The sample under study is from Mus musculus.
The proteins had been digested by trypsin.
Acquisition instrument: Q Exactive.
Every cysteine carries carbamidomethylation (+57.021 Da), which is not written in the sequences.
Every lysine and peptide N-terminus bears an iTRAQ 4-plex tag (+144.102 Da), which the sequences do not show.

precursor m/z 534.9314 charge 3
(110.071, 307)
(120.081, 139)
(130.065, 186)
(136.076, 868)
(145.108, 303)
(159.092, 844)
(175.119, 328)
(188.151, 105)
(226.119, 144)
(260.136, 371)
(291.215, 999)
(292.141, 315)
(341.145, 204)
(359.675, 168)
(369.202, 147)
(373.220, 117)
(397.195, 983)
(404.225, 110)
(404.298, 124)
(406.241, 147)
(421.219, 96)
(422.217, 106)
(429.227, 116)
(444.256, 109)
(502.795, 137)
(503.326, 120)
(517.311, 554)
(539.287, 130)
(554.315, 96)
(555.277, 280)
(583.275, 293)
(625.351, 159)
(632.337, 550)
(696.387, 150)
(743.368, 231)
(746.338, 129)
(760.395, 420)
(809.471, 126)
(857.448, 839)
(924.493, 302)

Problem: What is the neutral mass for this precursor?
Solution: 1601.772 Da, where the mass equals 3 times (m/z − 1.00728).

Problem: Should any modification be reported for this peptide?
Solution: No modification to report.

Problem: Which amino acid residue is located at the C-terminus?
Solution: Arginine, written R.

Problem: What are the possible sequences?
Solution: DHWYPQDLQTR (confidence 99%)

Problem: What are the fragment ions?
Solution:
ion	m/z
imm H	110.07
imm Y	136.08
cleaved tag	145.11
imm W	159.09
y(1)	175.12
internal PQ	226.12
b(1)	260.14
b(3) 2+	292.14
internal PQD	341.15
a(2)	369.20
b(2)	397.20
y(3)	404.23
y(7) 2+	429.23
y(4)	517.31
a(3)	555.28
b(3)	583.28
y(5)	632.34
y(6)-NH3	743.37
b(4)	746.34
y(6)	760.40
y(7)	857.45

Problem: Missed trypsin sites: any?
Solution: No missed sites.

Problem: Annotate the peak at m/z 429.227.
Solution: m/z 429.227 is y(7) 2+: the last 7 residues (PQDLQTR), charge 2+.

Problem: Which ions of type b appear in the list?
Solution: b1, b2, b3 and b4.